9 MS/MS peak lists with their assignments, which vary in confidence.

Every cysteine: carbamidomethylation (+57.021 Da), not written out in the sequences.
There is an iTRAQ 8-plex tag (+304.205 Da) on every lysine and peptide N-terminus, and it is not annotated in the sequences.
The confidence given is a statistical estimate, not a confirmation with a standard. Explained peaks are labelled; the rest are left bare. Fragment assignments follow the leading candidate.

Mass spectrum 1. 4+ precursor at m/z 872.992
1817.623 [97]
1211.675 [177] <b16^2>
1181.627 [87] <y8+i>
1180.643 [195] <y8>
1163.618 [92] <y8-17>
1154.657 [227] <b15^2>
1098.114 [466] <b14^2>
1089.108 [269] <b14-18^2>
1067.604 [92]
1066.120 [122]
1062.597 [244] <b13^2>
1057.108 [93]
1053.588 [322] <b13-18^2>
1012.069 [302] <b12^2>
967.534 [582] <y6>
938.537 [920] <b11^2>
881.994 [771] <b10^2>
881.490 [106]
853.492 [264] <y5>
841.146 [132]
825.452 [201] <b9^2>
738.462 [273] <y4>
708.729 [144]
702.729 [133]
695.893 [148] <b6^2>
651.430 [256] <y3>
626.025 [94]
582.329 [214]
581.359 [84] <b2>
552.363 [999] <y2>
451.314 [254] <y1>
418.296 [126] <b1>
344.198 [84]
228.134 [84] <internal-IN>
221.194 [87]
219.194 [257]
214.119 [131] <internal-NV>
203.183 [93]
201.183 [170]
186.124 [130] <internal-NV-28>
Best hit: LYTM[Oxidation]EKTGTLLFTAINVNDSVTK with an M+1 precursor (98%)
Modifications: oxidation on M4
Molecular formula: C135[13C]21H259N36[15N]3O47S
Intensity explained: 80%
Backbone bonds with an ion: 17 of 22
Measured neutral mass: 3487.939 Da (M+1 peak)
Order not fixed by the main ion series: T3-K6, T7-T9

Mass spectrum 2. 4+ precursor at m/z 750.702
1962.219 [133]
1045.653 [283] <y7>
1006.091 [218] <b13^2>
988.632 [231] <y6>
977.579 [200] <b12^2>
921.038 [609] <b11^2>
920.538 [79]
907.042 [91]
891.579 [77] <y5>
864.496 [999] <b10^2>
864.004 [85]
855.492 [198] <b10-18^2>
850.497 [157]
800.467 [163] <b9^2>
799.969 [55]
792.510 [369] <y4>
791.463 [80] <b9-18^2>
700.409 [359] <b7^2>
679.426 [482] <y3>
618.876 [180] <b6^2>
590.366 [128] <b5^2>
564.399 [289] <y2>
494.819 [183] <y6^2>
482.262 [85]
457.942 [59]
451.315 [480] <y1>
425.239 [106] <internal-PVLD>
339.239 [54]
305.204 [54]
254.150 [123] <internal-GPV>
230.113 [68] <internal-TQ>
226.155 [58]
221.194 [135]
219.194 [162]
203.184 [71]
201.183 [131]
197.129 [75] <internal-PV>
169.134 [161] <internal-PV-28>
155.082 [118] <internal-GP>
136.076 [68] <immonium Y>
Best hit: TNLNKGYVTQIIGPVLDIK with an M+1 precursor (99%)
Modifications: only the fixed ones
Molecular formula: C116[13C]21H232N33[15N]3O37
Intensity explained: 82%
Backbone bonds with an ion: 13 of 18
Measured neutral mass: 2998.779 Da (M+1 peak)
Order not fixed by the main ion series: T1-K5, V8-T9

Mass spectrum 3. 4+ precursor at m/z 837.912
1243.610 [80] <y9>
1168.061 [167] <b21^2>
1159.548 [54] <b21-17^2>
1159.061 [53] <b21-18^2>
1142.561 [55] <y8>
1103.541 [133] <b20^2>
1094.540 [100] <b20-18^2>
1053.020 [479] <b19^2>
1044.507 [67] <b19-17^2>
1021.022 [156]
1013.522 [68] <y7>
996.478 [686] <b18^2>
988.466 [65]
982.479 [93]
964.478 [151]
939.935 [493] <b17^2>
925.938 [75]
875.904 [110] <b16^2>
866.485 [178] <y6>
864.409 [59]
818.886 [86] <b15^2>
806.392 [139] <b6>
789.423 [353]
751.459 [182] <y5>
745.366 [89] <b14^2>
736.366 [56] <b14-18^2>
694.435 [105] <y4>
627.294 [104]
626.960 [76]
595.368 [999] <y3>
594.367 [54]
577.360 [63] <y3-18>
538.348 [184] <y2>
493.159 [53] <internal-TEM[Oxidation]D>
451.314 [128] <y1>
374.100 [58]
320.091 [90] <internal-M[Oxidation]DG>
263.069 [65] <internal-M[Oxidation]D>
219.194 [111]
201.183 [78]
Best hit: GGSQGDGGGAADRVM[Oxidation]NQLLTEM[Oxidation]DGVGSK with an M+1 precursor (99%)
Modifications: oxidation on M15 and oxidation on M22
Molecular formula: C121[13C]14H227N41[15N]2O51S2
Intensity explained: 78%
Backbone bonds with an ion: 15 of 27
Measured neutral mass: 3347.619 Da (M+1 peak)
Order not fixed by the main ion series: G1-D6, G7-V14

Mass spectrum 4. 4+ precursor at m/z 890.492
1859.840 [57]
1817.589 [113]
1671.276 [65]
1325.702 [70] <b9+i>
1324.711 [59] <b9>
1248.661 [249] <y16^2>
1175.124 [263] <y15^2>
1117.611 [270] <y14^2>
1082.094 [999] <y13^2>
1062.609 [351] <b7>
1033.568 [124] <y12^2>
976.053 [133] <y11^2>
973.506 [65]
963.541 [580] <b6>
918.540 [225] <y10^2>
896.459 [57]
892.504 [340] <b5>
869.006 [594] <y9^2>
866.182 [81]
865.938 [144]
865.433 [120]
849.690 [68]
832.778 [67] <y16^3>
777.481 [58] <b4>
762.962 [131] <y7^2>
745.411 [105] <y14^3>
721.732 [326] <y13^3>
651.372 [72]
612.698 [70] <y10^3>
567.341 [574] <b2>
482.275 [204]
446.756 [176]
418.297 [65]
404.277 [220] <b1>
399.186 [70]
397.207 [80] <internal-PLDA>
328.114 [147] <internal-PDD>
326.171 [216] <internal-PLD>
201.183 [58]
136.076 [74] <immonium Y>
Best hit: VYPLDAVFDAPDDVPDEIKENKR with an M+1 precursor (99%)
Modifications: only the fixed ones
Molecular formula: C139[13C]21H253N38[15N]3O49
Intensity explained: 82%
Backbone bonds with an ion: 14 of 22
Measured neutral mass: 3557.939 Da (M+1 peak)
Order not fixed by the main ion series: P3-L4, P15-D16, E17-R23

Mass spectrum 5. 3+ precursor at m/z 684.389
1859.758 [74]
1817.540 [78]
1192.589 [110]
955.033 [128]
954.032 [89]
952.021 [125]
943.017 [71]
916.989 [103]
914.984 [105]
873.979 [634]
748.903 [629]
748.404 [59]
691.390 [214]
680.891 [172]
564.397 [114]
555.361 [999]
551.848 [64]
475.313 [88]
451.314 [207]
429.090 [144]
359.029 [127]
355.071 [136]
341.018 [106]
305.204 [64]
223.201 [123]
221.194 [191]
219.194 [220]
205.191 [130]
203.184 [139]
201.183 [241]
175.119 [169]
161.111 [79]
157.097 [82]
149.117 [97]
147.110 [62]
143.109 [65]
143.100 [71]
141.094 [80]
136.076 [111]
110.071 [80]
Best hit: unknown
Measured neutral mass: 2050.145 Da

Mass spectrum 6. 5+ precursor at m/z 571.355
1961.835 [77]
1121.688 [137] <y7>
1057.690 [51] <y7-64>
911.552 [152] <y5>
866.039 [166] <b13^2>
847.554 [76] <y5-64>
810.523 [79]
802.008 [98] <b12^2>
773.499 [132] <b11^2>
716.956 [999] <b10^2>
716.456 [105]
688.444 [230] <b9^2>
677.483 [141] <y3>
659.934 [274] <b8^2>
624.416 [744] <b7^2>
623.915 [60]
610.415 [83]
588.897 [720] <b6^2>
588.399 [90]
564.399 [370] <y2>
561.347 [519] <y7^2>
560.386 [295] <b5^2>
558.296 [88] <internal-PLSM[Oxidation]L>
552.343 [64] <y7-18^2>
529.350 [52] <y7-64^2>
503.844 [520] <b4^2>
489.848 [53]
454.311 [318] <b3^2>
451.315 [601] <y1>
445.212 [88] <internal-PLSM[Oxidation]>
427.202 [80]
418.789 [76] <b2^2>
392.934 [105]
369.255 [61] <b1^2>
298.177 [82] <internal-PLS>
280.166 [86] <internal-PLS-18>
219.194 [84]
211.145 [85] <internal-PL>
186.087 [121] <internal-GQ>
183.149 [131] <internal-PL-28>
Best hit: KVAVLGAAGGIGQPLSM[Oxidation]LLK with an M+1 precursor (99%)
Modifications: oxidation on M17
Molecular formula: C108[13C]21H227N32[15N]3O33S
Intensity explained: 90%
Backbone bonds with an ion: 17 of 19
Measured neutral mass: 2851.739 Da (M+1 peak)
Order not fixed by the main ion series: P14-L15, S16-M17

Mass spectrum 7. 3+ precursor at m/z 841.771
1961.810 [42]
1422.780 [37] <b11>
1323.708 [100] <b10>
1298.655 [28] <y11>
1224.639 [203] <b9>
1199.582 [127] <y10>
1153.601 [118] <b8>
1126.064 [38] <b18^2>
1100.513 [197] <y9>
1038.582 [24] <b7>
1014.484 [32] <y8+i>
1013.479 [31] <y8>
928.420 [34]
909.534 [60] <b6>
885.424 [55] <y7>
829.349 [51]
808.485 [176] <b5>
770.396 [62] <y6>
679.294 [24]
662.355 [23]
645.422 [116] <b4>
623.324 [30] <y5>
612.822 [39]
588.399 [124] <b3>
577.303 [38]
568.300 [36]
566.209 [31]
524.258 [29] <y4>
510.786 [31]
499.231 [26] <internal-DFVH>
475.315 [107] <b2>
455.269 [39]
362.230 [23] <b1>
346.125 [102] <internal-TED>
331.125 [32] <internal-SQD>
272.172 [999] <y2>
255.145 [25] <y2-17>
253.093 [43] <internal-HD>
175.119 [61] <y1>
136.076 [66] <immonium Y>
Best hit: GILGYTEDAVVSQDFVHDPR with an M+1 precursor (99%)
Modifications: only the fixed ones
Molecular formula: C105[13C]7H172N29[15N]O36
Intensity explained: 89%
Backbone bonds with an ion: 18 of 19
Measured neutral mass: 2522.291 Da (M+1 peak)
Order not fixed by the main ion series: H17-D18

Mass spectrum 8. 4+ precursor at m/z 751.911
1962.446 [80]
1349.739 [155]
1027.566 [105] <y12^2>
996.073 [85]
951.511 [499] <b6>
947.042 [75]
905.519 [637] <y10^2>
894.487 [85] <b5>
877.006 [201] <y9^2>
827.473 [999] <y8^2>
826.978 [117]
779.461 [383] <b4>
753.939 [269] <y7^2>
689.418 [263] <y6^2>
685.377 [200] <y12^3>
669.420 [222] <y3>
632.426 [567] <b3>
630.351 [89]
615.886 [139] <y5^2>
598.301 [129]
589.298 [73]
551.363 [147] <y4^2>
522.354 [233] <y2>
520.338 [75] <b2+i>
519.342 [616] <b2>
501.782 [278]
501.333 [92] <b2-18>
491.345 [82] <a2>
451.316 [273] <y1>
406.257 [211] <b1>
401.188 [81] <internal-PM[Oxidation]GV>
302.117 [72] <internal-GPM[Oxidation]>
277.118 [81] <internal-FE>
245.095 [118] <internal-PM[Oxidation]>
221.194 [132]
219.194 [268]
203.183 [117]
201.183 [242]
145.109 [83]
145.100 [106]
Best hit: TIIM[Oxidation]N[Deamidated]GPM[Oxidation]GVFEFEKFAK (90%)
Modifications: oxidation on M4, deamidation on N5 and oxidation on M8
Molecular formula: C117[13C]21H218N29[15N]3O37S2
Intensity explained: 77%
Backbone bonds with an ion: 16 of 17
Measured neutral mass: 3003.615 Da
Order not fixed by the main ion series: P7-M8

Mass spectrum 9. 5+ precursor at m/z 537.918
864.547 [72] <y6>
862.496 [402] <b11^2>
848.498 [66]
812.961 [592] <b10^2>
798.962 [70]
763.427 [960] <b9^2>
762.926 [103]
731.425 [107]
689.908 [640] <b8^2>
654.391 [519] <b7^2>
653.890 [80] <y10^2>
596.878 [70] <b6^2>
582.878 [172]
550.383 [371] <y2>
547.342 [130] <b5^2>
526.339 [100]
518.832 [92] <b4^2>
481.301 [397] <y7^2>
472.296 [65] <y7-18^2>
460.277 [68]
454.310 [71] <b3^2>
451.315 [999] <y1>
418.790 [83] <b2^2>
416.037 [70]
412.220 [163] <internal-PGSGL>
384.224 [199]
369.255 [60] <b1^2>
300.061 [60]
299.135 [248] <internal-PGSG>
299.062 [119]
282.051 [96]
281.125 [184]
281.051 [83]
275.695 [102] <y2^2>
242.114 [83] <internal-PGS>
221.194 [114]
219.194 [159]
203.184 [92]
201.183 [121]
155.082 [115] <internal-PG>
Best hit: KVAEGVDAM[Oxidation]VVPGSGLVK with an M+1 precursor (99%)
Modifications: oxidation on M9
Molecular formula: C98[13C]21H206N29[15N]3O34S
Intensity explained: 76%
Backbone bonds with an ion: 14 of 17
Measured neutral mass: 2684.554 Da (M+1 peak)
Order not fixed by the main ion series: G13-L16

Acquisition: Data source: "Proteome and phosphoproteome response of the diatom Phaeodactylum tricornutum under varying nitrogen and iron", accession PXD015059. Organism of origin: Phaeodactylum tricornutum. What were the spectra measured on? LTQ Orbitrap Velos.